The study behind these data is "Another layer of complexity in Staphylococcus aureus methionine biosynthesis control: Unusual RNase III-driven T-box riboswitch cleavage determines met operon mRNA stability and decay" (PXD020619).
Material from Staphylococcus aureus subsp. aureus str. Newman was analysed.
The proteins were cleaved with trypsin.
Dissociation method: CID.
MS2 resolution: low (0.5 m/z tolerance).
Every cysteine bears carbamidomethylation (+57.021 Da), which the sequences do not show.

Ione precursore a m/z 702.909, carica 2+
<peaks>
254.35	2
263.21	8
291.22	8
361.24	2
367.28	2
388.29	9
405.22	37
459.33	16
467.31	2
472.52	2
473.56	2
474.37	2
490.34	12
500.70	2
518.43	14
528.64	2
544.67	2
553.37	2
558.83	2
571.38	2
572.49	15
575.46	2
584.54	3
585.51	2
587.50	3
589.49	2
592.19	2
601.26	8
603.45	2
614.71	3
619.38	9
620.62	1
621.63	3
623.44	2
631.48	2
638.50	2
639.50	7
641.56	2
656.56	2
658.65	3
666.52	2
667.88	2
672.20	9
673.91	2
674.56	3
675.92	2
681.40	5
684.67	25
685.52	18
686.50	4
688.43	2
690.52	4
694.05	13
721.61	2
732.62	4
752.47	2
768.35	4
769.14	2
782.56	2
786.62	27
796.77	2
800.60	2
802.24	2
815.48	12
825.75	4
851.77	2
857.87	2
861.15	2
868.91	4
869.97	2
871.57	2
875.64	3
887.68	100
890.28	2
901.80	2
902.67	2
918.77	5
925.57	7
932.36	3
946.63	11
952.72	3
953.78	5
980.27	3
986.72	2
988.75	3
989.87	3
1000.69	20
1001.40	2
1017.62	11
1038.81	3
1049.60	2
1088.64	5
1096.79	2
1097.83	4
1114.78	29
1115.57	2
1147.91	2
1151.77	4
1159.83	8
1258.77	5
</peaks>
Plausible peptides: {"[Delta:H(2)C(2)]-TYNITTLLAAAVK": 0.85, "something else": 0.15}
Modifications: an acetaldehyde adduct on the N-terminus | Matched intensity: 65% | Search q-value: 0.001 | Protein match: Probable malate:quinone oxidoreductase 2 (mqo2, P65424) | Residues: 342-354 | Precursor neutral mass: 1403.803 Da | Residues the ladder does not order: none
Peak identities: 459.33 [y5], 572.49 [y6], 685.52 [y7], 786.62 [y8], 887.68 [y9], 1000.69 [y10], 1114.78 [y11], 639.50 [y12++], 291.22 [b2], 405.22 [b3], 518.43 [b4], 619.38 [b5], 946.63 [b8], 1017.62 [b9], 1088.64 [b10], 1159.83 [b11], 1258.77 [b12], 1097.83 [y11-NH3], 815.48 [b7-H2O], 263.21 [a2], 490.34 [a4], 388.29 [y4 or b3-NH3], 694.05 [prec-H2O++], 686.50 [y7 iso1]